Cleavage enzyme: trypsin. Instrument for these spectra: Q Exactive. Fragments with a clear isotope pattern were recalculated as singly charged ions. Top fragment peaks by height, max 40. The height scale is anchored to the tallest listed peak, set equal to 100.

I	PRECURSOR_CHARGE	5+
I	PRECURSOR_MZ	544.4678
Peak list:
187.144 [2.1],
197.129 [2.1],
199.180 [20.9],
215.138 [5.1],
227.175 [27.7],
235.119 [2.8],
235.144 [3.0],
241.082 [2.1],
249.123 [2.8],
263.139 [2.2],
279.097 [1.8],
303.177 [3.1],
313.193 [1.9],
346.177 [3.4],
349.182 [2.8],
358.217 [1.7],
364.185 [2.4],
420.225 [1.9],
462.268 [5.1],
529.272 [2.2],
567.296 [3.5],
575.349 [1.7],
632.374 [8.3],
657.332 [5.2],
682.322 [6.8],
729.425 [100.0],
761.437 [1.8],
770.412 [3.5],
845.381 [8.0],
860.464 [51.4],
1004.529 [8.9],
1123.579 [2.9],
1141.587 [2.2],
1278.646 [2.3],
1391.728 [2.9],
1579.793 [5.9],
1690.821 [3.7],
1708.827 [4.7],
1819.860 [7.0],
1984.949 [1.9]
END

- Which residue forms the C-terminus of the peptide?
  R (arginine).

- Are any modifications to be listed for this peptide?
  No, none.

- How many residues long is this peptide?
  Length: 23 residues.

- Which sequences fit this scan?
  * VYTLQEFEEGMIHHPHLGAPEQR	99%

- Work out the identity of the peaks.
  y2 303.177, y4 529.272, y6 657.332, y7 770.412, y9 1004.529, y10 1141.587, y11 1278.646, y12 1391.728, y14 1579.793, y15 1708.827, y17 1984.949, b2 263.139, b3 364.185, y10-H2O 1123.579, y15-H2O 1690.821, y16-H2O 1819.860, b3-H2O 346.177, a2 235.144

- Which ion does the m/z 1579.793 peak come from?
  m/z 1579.793 is assigned as y14, that is, the last 14 residues (GMIHHPHLGAPEQR), charge 1+.

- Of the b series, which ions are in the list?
  b2 and b3.

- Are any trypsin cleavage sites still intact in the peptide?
  No missed cleavages.

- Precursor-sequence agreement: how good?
  Theoretical m/z = 544.4677, thus error = +0.2 ppm.